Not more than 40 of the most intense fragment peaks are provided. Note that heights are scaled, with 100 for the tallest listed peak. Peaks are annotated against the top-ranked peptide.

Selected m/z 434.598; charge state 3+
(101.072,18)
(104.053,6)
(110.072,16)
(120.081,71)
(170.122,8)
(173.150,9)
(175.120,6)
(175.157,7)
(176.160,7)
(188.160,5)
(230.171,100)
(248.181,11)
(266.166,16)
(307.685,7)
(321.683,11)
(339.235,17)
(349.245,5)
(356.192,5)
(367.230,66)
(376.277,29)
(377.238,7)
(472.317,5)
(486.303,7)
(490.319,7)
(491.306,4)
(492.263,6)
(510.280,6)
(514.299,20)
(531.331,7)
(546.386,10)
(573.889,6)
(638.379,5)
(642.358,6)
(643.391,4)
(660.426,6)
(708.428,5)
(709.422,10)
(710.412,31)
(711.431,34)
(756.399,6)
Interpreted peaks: y1+ at 376.277 | y3+ at 546.386 | y4+ at 660.426 | b1+ at 367.230 | b2+ at 514.299 | b3+ at 642.358 | b3++ at 321.683 | b4+ at 756.399 | a1+ at 339.235 | a2+ at 486.303 | internal QNL at 356.192 | Q immonium at 101.072 | H immonium at 110.072 | F immonium at 120.081 | tag ion at 230.171
Sequences that fit: {"[TMT6plex]-HFQNLGK[TMT6plex]": "confident, 98%"}
PTMs: a TMT 6/10/11-plex tag on the N-terminus and a TMT 6/10/11-plex tag on K7 | Elemental formula: C54[13C]8H98N14[15N]2O14 | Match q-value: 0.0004 | Source protein: Afamin (AFM, P43652) | Residues: 418-424 | Order not fixed by the main ion series: L5-G6

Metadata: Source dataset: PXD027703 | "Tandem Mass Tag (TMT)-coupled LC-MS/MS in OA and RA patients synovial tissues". Sample from Homo sapiens. Sample details: run type: fraction series; material: synovial tissue; mixed groups: rheumatoid arthritis pools and osteoarthritis pools; extract: high pH reversed-phase peptide fraction. Digested with trypsin. Spectra were recorded on Q Exactive using HCD fragmentation.